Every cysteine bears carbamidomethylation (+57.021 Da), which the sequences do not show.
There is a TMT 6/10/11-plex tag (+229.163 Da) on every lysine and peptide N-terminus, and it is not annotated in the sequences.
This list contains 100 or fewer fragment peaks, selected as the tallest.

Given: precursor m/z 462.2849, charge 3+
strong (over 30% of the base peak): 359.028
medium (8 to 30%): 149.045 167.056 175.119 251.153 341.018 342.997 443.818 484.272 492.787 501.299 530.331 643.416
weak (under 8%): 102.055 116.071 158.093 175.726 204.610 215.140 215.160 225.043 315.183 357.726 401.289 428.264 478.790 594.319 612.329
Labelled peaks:
175.12  y1 +R
401.29  y3 +LL
530.33  y4 +E
643.42  y5 +L
501.30  b2 +RD
251.15  b2(2+)
315.18  b3(2+) +Q
428.26  b5(2+) +LL
492.79  b6(2+) +E
158.09  y1-17
484.27  b2-17
612.33  b3-17
102.06  imm. E
First choice: RDQLLELLR, probability 99%
Mods: only the fixed ones; Calculated monoisotopic mass: 1383.8401 Da; Error: -5.2 ppm; Intensity explained: 33%; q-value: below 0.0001; Protein: Probable ATP-dependent RNA helicase DDX4 isoform X1 (ddx4, A0AC58GIH0); Protein's organism: Danio rerio; Neutral mass: 1383.833 Da

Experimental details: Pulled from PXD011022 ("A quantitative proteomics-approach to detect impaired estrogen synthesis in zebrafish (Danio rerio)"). Taxonomy: Danio rerio. The sample: material: testis; time: 21 days exposure. Protease: trypsin. Data acquired on Q Exactive.